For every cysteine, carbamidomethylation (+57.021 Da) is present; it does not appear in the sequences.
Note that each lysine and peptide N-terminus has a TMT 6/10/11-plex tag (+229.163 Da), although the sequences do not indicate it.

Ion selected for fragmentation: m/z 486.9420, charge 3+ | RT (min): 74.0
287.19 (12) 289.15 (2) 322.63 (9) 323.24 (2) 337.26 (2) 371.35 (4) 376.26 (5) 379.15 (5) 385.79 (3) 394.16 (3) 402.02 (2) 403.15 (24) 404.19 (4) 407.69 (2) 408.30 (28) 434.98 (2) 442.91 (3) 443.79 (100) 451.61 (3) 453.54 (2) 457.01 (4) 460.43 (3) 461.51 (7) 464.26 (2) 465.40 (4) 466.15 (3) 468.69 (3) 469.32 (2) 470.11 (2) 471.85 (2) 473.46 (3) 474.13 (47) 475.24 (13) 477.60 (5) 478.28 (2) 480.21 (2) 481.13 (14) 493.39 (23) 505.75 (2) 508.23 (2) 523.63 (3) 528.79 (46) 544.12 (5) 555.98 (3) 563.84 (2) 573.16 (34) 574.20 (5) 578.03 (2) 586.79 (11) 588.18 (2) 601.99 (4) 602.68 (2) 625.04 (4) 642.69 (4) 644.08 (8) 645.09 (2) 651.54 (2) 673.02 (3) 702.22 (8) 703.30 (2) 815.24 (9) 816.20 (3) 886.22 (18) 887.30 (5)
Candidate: LTEELAVANNR
Probability correct: 99%
Modified residues: only the fixed ones | Calculated monoisotopic mass: 1457.8041 Da | Precursor error: +0.1 ppm | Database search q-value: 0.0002 | Neutral mass: 1457.804 Da | Order taken from the database: L1-T2, N10-R11
Ion assignments: {"287.19": "y5++", "289.15": "y2+", "322.63": "y6++", "379.15": "y7++", "403.15": "y3+", "404.19": "y3+ M+1", "408.30": "b5++", "443.79": "y8++ or b6++", "474.13": "y4+", "475.24": "y4+ M+1", "481.13": "precursor-H2O+++", "493.39": "b7++", "508.23": "y9++", "528.79": "b8++", "573.16": "y5+ or b3+", "644.08": "y6+", "645.09": "y6+ M+1", "702.22": "b4+", "703.30": "b4+ M+1", "815.24": "b5+", "816.20": "b5+ M+1", "886.22": "y8+ or b6+"}

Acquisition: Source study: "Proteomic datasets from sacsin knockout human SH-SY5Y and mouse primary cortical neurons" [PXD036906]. The sample under study is from Mus musculus. Proteins were cut into peptides with trypsin. The peptide ions were fragmented by CID. Expect fragment mass errors of up to 0.5 m/z.